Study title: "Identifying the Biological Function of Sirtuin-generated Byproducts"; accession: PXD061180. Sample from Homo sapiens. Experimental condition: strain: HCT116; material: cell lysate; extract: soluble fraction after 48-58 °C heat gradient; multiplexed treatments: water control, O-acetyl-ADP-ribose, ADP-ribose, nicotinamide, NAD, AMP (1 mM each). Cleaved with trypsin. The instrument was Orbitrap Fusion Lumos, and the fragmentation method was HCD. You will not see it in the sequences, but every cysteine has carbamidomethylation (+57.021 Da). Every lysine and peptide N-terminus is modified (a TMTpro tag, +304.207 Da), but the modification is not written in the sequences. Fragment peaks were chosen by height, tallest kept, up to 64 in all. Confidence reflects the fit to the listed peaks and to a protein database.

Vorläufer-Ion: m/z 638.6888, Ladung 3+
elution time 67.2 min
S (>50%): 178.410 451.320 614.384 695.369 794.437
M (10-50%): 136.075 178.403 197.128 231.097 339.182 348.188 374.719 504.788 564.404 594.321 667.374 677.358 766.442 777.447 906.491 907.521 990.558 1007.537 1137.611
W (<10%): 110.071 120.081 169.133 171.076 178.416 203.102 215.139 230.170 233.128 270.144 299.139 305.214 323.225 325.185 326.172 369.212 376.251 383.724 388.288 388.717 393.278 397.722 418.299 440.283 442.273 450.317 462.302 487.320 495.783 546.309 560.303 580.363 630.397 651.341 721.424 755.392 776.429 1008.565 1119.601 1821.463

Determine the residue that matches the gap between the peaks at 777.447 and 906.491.
The difference is 129.044, which corresponds to glutamate (E), residue mass 129.043.

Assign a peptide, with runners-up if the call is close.
AW(+31.99)TVLTEYYK
Conf.: strong, 90%
Also possible: none in contention

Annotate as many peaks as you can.
immonium Y = 136.075 | internal LT-H2O = 197.128 | internal TE-CO = 203.102 | internal LT = 215.139 | internal TE = 231.097 | cleaved tag = 305.214 | b1 = 376.251 | y1 = 451.320 | b2 = 594.321 | y2 = 614.384 | a3 = 667.374 | b3-H2O = 677.358 | b3 = 695.369 | a4 = 766.442 | b4-H2O = 776.429 | y3 = 777.447 | b4 = 794.437 | y4 = 906.491 | b5 = 907.521 | b6-H2O = 990.558 | y5 = 1007.537 | b6 = 1008.565 | b7-H2O = 1119.601 | b7 = 1137.611

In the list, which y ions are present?
y1, y2, y3, y4 and y5.

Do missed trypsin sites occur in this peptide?
Count: 0.